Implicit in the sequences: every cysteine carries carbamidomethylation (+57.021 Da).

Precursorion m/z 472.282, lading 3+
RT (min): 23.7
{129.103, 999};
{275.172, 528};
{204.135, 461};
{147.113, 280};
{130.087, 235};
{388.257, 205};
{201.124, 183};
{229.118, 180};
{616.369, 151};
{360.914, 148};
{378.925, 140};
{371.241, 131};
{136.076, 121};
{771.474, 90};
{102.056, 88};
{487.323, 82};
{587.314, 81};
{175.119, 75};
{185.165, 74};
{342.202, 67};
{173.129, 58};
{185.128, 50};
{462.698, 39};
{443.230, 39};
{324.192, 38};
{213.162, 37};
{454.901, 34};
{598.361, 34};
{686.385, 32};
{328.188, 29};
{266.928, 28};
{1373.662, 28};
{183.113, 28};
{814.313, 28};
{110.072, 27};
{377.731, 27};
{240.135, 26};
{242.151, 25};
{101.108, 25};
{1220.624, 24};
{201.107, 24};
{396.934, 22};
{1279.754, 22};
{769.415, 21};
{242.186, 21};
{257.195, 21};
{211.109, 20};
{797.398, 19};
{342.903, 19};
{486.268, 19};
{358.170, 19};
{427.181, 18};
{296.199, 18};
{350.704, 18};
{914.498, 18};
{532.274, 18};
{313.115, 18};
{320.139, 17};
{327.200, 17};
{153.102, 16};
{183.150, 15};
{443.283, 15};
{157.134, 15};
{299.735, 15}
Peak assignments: {"129.103": "y1-18", "275.172": "y3", "204.135": "y2", "147.113": "y1", "130.087": "y1-17", "388.257": "y4", "616.369": "y6", "371.241": "int KKN", "102.056": "immonium E", "487.323": "y5", "342.202": "int EVI", "324.192": "int EVI-18", "598.361": "y6-18", "328.188": "int VEV", "242.151": "int IAG", "101.108": "immonium K", "242.186": "b2", "486.268": "int KKND", "350.704": "b6(2+)"}
Top candidate: IKKNDTVEVIAGK
Est. probability: 0.99
Mods: none; Elemental formula: C62H111N17O20; Intensity explained: 63%

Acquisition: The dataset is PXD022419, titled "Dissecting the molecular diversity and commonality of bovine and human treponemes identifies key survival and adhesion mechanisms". The protein sample was treated with trypsin for digestion. The instrument in this experiment was Q Exactive.